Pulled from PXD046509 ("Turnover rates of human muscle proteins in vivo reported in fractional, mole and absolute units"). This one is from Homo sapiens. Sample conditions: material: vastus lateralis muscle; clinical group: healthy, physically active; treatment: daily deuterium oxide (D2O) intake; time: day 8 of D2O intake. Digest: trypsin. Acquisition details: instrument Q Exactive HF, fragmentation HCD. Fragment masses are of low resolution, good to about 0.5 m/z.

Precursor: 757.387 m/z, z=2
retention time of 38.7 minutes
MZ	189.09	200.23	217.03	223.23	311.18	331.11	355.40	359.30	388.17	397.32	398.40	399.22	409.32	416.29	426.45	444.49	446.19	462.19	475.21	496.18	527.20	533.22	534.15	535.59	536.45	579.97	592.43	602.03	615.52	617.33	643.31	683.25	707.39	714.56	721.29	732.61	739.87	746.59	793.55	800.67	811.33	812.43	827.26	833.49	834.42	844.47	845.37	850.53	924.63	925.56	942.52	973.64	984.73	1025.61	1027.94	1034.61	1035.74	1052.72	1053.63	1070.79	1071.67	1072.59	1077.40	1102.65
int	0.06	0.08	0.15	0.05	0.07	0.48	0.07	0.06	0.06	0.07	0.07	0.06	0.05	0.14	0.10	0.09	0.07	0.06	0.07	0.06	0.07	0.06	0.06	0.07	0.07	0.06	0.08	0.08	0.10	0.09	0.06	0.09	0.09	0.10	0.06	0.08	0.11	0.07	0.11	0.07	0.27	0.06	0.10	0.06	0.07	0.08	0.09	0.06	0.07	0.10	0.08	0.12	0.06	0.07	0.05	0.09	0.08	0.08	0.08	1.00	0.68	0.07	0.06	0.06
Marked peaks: a2 = 189.09 | b2 = 217.03 | b3 = 331.11 | y3 = 397.32 | a4 = 416.29 | b4 = 444.49 | y10 2+ = 592.43 | y5 = 617.33 | y7 = 844.47 | y8 = 973.64 | y9 = 1070.79 | y9 iso1 = 1071.67
Rank 1: TDNLPENLGYHLK, secure
Formula: C67H104N18O22
Explained intensity: 43%
Cleavages seen: 7 of 12
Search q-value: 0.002
Order taken from the database: T1-D2, N7-L8, G9-Y10, H11-K13